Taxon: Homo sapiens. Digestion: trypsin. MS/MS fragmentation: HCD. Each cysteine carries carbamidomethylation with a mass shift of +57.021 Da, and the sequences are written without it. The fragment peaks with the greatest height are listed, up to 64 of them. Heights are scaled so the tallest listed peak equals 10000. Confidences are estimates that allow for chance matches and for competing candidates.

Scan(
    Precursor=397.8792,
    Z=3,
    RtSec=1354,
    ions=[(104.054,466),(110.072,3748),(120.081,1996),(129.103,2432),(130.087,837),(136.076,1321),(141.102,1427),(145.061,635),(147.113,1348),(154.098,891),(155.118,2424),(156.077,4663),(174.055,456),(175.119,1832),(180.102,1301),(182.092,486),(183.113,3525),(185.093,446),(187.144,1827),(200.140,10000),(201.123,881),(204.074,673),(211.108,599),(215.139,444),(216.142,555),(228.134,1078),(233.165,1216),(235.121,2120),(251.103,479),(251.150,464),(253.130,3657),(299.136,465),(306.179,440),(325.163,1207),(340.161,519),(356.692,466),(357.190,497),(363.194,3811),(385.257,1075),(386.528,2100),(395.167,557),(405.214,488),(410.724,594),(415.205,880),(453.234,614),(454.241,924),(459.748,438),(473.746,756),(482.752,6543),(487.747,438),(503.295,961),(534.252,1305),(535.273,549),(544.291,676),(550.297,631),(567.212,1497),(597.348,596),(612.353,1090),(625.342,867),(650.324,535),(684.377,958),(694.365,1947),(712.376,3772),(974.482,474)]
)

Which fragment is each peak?
110.072 (imm(H)), 156.077 (y1+), 200.140 (a2+), 211.108 (b2-NH3+), 228.134 (b2+), 235.121 (y2-H2O+), 253.130 (y2+), 340.161 (y3+), 410.724 (y7++), 415.205 (int. GSNR), 454.241 (y8++), 473.746 (y9-H2O++), 482.752 (y9++), 550.297 (y5+)

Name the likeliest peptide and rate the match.
NIGSNRPLSPH
Conf.: 99%

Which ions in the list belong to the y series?
y1, y2, y3, y5, y7, y8 and y9.